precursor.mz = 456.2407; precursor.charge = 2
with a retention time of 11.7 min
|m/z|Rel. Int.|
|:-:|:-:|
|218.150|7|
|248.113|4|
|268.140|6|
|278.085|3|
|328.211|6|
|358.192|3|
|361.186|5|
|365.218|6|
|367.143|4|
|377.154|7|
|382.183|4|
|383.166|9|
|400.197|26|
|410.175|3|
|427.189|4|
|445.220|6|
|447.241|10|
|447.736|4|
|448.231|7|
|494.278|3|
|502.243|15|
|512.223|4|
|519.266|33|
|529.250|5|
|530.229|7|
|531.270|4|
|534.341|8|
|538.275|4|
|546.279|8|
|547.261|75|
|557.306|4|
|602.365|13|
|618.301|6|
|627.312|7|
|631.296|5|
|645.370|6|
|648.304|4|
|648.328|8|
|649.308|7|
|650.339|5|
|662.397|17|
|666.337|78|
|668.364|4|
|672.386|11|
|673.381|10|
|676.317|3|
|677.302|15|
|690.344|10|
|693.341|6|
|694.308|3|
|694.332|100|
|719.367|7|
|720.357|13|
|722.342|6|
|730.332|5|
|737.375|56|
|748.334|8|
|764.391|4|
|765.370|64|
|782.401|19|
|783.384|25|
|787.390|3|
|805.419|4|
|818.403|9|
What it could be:
  QRDFFAK, probability 90%
Formula: C42H62N12O11 | Calculated mass: 910.4661 Da | Precursor mass error: +0.8 ppm | Cleavages seen: 5 of 6 | Measured neutral mass: 910.467 Da | Residues the ladder does not order: Q1-R2
Fragment ions:
b5 694.332
a5 666.337
b4 547.261
b6 765.370
a6 737.375
a4 519.266
b3 400.197
b5-NH3 677.302
precursor-H2O 2+ 447.241
b3-NH3 383.166
b6-NH3 748.334
y5 627.312
y2 218.150
b4-NH3 530.229
b2-NH3 268.140
y3 365.218
b4-H2O 529.250
b3-H2O 382.183
y4-H2O 494.278
b5-H2O 676.317

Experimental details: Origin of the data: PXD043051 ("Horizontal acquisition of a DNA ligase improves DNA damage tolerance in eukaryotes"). The sample analysed here came from Adineta vaga. The digestion used trypsin. These spectra were measured on timsTOF Pro.